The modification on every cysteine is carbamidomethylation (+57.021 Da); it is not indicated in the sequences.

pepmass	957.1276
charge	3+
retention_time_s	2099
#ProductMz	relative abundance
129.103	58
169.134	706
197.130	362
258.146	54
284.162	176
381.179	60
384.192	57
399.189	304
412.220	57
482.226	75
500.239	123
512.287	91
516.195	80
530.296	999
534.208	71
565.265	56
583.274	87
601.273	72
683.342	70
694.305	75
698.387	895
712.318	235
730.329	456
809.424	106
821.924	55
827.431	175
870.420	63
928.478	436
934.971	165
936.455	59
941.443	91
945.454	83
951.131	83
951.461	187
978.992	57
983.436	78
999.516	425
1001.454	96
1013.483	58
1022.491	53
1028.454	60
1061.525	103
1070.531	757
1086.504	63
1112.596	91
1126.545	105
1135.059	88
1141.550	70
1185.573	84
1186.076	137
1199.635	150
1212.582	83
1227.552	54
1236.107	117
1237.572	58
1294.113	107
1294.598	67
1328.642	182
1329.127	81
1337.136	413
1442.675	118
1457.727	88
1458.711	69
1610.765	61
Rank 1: PVSDTTEPSSPEGKEESLATEPAPGTQK
P(correct): 0.99
Modifications: none
Monoisotopic mass: 2868.3513 Da
Precursor error: +3.4 ppm
Share of listed intensity explained: 83%
Backbone bonds with an ion: 16 of 27
Neutral mass: 2868.361 Da
Order not shown by the fragments: P1-V2, P8-S10, P11-E12, G13-K14, P22-A23, P24-K28
Explained peaks:
y5+ 530.296
y7+ 698.387
y21++ 1070.531
a2+ 169.134
b7+ 730.329
y9+ 928.478
y10+ 999.516
y26++ 1337.136
b2+ 197.130
b4+ 399.189
b7-H2O+ 712.318
p-NH3+++ 951.461
b3+ 284.162
y8+ 827.431
y18++ 934.971
y12+ 1199.635
y23++ 13C 1186.076
b5+ 500.239
y24++ 1236.107
y8-H2O+ 809.424
y22-NH3++ 1126.545
y21-H2O++ 1061.525
b10+ 1001.454
y11+ 1112.596
y5-H2O+ 512.287
y22++ 1135.059
y14+ 1457.727
b6-H2O+ 583.274
y23++ 1185.573
p-H2O+++ 951.131
b10-H2O+ 983.436
b5-H2O+ 482.226
b21++ 1086.504
b4-H2O+ 381.179
y20-NH3++ 1013.483
y1-H2O+ 129.103
int. PGTQ 384.192
int. PEGK 412.220
y16++ 821.924
y2-NH3+ 258.146
b12+ 1227.552

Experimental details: Taxonomy: Homo sapiens. Fragmentation = HCD.